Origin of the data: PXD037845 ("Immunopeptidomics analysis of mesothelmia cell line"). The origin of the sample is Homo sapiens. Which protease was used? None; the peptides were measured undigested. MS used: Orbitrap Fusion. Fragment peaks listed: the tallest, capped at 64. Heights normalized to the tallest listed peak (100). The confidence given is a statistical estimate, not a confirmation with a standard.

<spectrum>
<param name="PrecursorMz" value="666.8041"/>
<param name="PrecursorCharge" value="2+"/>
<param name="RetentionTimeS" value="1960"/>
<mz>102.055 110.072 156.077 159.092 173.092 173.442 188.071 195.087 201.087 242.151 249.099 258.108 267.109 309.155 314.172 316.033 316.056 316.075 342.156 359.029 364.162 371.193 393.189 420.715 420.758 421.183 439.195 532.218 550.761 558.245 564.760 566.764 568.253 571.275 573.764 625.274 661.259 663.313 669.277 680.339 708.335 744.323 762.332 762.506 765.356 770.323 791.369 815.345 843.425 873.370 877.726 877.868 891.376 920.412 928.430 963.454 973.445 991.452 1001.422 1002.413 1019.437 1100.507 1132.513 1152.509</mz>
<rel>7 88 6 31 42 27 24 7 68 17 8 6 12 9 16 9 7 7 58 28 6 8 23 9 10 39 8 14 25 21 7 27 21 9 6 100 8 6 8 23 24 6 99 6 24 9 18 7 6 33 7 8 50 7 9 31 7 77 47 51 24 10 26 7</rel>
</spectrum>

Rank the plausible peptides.
#1 AEIQEHGPEHW (0.99)

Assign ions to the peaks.
102.06 -> E immonium | 110.07 -> H immonium | 159.09 -> W immonium | 173.09 -> a2 | 195.09 -> int HG | 201.09 -> b2 | 242.15 -> int IQ | 249.10 -> int EH-H2O | 258.11 -> int QE | 267.11 -> int EH | 314.17 -> b3 | 342.16 -> y2 | 364.16 -> int PEH | 371.19 -> int EIQ | 421.18 -> int EHGP | 564.76 -> b10^2 | 566.76 -> y9^2 | 568.25 -> y4 | 571.28 -> b5 | 625.27 -> y5 | 680.34 -> a6 | 708.34 -> b6 | 744.32 -> y6-H2O | 762.33 -> y6 | 765.36 -> b7 | 873.37 -> y7-H2O | 891.38 -> y7 | 963.45 -> a9 | 973.45 -> b9-H2O | 991.45 -> b9 | 1001.42 -> y8-H2O | 1002.41 -> y8-NH3 | 1019.44 -> y8 | 1132.51 -> y9

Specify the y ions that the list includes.
y2, y4, y5, y6, y7, y8 and y9.

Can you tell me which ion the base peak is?
The signal at m/z 625.274 is annotated y5: the last 5 residues (GPEHW), charge 1+.